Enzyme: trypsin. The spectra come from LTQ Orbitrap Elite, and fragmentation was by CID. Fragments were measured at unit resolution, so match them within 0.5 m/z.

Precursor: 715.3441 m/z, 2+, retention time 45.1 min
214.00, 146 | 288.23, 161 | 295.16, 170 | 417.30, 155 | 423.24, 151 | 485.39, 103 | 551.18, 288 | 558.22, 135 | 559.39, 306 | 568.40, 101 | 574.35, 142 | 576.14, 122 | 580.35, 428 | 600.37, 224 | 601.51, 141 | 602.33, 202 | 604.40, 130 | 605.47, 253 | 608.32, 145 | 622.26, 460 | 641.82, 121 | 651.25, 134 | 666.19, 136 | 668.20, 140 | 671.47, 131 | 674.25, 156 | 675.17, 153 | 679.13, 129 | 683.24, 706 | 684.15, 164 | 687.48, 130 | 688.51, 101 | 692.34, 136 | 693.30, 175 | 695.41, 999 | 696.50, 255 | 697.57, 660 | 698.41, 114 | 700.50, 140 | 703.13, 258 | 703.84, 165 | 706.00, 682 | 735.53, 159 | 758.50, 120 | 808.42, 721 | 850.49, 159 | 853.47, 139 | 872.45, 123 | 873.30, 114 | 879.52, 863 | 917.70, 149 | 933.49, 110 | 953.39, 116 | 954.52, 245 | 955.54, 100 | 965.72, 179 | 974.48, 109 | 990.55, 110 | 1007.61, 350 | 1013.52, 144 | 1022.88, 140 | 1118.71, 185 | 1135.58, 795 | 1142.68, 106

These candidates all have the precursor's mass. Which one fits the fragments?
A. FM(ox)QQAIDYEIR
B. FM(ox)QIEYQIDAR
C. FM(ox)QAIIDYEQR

A, which is FM(ox)QQAIDYEIR. b and y ions matched: 18 for A, 7 for B and 6 for C.

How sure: confident
Fragment assignments: 288.23 [y(2)] | 295.16 [b(2)] | 417.30 [y(3)] | 423.24 [b(3)] | 551.18 [b(4)] | 568.40 [y(9)²⁺] | 580.35 [y(4)] | 622.26 [b(5)] | 641.82 [y(10)²⁺] | 695.41 [y(5)] | 696.50 [y(5) isotope] | 706.00 [parent-H2O²⁺] | 735.53 [b(6)] | 808.42 [y(6)] | 850.49 [b(7)] | 879.52 [y(7)] | 990.55 [y(8)-NH3] | 1007.61 [y(8)] | 1013.52 [b(8)] | 1135.58 [y(9)]